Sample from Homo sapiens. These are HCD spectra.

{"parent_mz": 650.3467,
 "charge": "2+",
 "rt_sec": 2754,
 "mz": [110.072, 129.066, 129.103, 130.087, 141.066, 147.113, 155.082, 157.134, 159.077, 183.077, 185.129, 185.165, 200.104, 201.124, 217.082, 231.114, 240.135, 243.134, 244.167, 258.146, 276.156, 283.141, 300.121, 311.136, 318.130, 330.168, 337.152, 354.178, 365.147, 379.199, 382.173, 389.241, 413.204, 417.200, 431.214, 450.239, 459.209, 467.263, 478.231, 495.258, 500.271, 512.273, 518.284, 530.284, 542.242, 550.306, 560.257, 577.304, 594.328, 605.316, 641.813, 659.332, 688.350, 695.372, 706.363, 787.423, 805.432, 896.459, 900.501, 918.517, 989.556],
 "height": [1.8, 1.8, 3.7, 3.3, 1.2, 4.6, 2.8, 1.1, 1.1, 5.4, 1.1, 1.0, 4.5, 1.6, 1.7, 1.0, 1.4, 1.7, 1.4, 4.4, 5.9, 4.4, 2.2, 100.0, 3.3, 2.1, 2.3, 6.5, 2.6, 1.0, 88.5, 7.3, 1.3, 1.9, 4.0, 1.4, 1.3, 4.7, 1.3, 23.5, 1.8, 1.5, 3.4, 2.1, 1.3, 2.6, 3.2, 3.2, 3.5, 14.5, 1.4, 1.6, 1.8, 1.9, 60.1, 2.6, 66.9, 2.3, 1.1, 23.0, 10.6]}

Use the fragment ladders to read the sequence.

The precursor sits at m/z 650.3467 with charge 2+, so the neutral mass is 1298.679 Da.

y-ion series, C-terminus onward, starting at 19.018 (water plus a proton):
y1 147.113: +128.095 = K
y2 276.156: +129.043 = E
y3 389.241: +113.085 = L/I
y4 518.284: +129.043 = E
y5 605.316: +87.032 = S
y6 706.363: +101.047 = T
y7 805.432: +99.069 = V
y8 918.517: +113.085 = L/I
y9 989.556: +71.039 = A
Step from the final y ion to the whole peptide (MH+): 310.13 = tentatively F + Y, order unknown

Take a proton (1.007) as the start and read the b series from the N-terminus:
b? 183.077: +182.070 = a stretch of undetermined residues
b? 311.136: +128.059 = Q
b? 382.173: +71.037 = A
b? 495.258: +113.085 = L/I
b? 594.328: +99.070 = V
b? 695.372: +101.044 = T

These singly charged ions give only part of the sequence: <182.070>QALVTSELEK. Mass does not tell L from I, so L stands for either.

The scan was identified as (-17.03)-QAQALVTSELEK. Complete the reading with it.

(-17.03)-QA accounts for the 182.070 gap (calc. 182.069).
Peptide mass: 1298.672 Da (calculated).

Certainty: 99%
Peak identities:
129.103: y(1)-H2O
130.087: y(1)-NH3
147.113: y(1)
155.082: a(2)
157.134: AL-CO internal
183.077: b(2)
185.129: AL internal
200.104: AQ internal
201.124: VT internal
217.082: SE internal
243.134: EL internal
258.146: y(2)-H2O
276.156: y(2)
283.141: a(3)
300.121: TSE-H2O internal
311.136: b(3)
318.130: TSE internal
330.168: SEL internal
354.178: a(4)
365.147: b(4)-NH3
382.173: b(4)
389.241: y(3)
417.200: VTSE internal
431.214: TSEL internal
459.209: SELE internal
467.263: a(5)
478.231: b(5)-NH3
495.258: b(5)
500.271: y(4)-H2O
518.284: y(4)
550.306: y(10)-H2O^2
577.304: b(6)-NH3
594.328: b(6)
605.316: y(5)
688.350: y(6)-H2O
695.372: b(7)
706.363: y(6)
787.423: y(7)-H2O
805.432: y(7)
900.501: y(8)-H2O
918.517: y(8)
989.556: y(9)